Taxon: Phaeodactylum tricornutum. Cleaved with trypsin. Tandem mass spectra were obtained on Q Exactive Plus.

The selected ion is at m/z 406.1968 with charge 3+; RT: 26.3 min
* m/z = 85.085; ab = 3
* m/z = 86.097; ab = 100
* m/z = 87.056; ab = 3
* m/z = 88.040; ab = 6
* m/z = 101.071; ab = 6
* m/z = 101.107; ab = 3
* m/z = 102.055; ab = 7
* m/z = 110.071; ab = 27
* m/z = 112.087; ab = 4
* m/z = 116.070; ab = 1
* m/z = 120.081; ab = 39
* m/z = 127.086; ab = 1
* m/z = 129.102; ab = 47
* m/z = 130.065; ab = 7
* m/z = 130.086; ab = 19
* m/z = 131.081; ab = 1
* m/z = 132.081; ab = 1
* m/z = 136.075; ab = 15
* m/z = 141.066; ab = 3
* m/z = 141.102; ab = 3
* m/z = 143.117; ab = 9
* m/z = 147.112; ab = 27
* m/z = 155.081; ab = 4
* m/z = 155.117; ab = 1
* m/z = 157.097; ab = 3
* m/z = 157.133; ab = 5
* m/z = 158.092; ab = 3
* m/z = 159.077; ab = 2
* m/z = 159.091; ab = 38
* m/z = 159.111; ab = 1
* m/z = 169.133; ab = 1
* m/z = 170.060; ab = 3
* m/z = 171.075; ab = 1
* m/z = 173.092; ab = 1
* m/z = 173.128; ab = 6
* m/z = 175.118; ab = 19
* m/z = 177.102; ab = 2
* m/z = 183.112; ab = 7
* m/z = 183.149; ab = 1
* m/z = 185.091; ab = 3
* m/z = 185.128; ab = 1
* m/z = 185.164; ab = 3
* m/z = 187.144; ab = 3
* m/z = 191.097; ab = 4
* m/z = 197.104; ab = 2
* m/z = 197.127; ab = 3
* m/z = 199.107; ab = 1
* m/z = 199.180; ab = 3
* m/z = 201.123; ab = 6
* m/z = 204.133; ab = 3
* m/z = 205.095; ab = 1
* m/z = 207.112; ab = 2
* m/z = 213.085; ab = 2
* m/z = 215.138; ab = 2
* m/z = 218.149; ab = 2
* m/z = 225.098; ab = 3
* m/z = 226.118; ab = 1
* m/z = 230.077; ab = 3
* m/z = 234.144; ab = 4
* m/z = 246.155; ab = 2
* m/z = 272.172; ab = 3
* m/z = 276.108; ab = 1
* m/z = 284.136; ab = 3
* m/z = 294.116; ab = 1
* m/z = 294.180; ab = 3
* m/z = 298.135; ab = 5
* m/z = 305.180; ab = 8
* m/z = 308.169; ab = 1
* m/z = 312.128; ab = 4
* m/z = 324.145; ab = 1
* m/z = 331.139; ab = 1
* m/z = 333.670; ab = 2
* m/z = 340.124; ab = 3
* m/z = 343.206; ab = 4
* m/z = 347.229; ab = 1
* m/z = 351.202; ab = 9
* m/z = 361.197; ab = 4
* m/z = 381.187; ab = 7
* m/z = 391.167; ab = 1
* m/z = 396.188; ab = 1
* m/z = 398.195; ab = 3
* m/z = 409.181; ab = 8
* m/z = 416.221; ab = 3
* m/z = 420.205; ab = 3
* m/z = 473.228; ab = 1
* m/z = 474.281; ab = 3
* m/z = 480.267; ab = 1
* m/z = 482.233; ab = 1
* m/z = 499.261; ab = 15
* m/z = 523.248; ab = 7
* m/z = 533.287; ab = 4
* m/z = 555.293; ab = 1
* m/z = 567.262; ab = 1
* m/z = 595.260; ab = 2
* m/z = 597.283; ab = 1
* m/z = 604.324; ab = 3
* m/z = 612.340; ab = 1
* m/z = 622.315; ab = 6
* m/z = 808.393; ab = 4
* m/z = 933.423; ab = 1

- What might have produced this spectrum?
  PSSHWVGDGFK (confidence 99%)

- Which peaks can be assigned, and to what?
  imm D (88.040), imm K (101.107), imm H (110.071), imm F (120.081), y1-H2O (129.102), y1-NH3 (130.086), y1 (147.112), a2 (157.097), imm W (159.091), b2 (185.091), b4^2 (205.095), int GDG (230.077), int SSH-H2O (294.116), y2 (294.180), b5^2 (298.135), int SSH (312.128), y3 (351.202), a4 (381.187), b4-H2O (391.167), y7-NH3^2 (396.188), b4 (409.181), y8^2 (473.228), y5 (523.248), a5 (567.262), b5 (595.260), y6 (622.315), y7 (808.393)

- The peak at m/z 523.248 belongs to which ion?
  That peak, m/z 523.248, is y5: the last 5 residues (GDGFK), charge 1+.